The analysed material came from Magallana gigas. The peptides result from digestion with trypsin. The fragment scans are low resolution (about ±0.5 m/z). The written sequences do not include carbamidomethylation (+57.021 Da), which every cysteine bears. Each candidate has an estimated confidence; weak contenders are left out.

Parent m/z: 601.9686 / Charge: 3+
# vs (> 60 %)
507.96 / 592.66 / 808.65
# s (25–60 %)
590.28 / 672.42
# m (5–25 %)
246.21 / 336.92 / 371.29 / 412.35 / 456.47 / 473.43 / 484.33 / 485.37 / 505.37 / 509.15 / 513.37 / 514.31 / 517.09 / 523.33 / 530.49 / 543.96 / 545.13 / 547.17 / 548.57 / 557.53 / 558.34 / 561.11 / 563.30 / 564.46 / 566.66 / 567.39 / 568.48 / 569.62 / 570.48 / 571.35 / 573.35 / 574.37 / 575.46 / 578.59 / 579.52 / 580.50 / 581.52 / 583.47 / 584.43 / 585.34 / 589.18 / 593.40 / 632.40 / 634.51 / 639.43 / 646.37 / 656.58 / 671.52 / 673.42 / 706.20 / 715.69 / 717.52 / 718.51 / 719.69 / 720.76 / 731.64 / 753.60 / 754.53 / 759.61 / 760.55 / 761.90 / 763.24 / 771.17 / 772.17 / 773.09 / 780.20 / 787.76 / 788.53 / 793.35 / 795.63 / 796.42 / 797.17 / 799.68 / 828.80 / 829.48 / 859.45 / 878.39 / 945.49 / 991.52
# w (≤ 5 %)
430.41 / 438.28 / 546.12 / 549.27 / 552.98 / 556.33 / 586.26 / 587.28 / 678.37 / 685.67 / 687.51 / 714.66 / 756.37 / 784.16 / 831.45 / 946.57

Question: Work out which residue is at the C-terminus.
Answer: Lysine, i.e. K.

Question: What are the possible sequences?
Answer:
1. STGESHLFWSPTVEVK - 99%

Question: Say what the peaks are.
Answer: y14²⁺ (808.65), y6 (672.42), b9²⁺ (523.33), y7 (759.61), y6 13C (673.42), y5 (575.46), y8 (945.49), y6²⁺ (336.92), y12²⁺ or b13²⁺ (715.69), y13²⁺ or b14²⁺ (780.20), y7 13C (760.55), b8 (859.45), y8 13C (946.57)

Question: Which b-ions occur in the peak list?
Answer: b8 and b9.

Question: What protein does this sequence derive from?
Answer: Oxysterol-binding protein (A0A8W8N782), residues 657 to 672; it is shared, with other genes numbering 2.